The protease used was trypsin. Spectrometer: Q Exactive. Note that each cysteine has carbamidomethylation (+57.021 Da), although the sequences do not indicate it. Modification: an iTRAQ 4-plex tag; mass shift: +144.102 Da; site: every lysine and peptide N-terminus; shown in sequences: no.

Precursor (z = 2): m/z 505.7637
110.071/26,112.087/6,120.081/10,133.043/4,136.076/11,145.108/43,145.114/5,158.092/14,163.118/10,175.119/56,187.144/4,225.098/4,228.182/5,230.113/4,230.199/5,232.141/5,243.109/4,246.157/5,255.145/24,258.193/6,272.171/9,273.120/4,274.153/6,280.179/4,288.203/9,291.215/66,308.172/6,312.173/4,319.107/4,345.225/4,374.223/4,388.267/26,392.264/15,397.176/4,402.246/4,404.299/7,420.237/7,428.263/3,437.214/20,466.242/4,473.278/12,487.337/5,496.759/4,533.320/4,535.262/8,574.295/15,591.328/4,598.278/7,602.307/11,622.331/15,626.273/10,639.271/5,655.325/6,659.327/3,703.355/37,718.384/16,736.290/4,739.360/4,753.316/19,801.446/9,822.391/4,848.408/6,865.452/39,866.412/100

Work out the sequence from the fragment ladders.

A precursor at m/z 505.7637 with charge 2+ means a neutral mass of 1009.513 Da.

y ladder as read from the C-terminus, with water plus a proton (19.018) as the base:
y1 175.119: +156.101 = R
y2 272.171: +97.052 = P
y? 602.307: +330.136 = a gap, left open
y? 703.355: +101.048 = T
The whole peptide (MH+) lies 307.17 above the last y ion, matching Y with the terminal +144.10

b series from the N-terminal end, starting value H+ (1.007):
b1 308.172: +307.165 = Y with the terminal +144.10
b3 466.242: +158.070 = possibly A + S, or G + T
b4 626.273: +160.031 = C(+57.02)
b5 739.360: +113.087 = L/I
Remaining mass between the last b ion and MH+ - H2O: 253.15 = possibly P + R

Across the two ladders, b 466.242 to the complement of y 602.307: 57.02 = G

Match = YTGCLPR, mass (calc.) = 1009.514 Da. These steps cannot tell L from I.

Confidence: secure, 99%
Fragment matches:
175.119: y1
145.108: tag ion
703.355: y6
255.145: y2-NH3
158.092: y1-NH3
602.307: y5
136.076: imm(Y)
626.273: b4
272.171: y2
598.278: a4
112.087: imm(R-NH3)
308.172: b1
319.107: TGC internal
496.759: p-H2O^2
466.242: b3
133.043: imm(C(cam))
280.179: a1
739.360: b5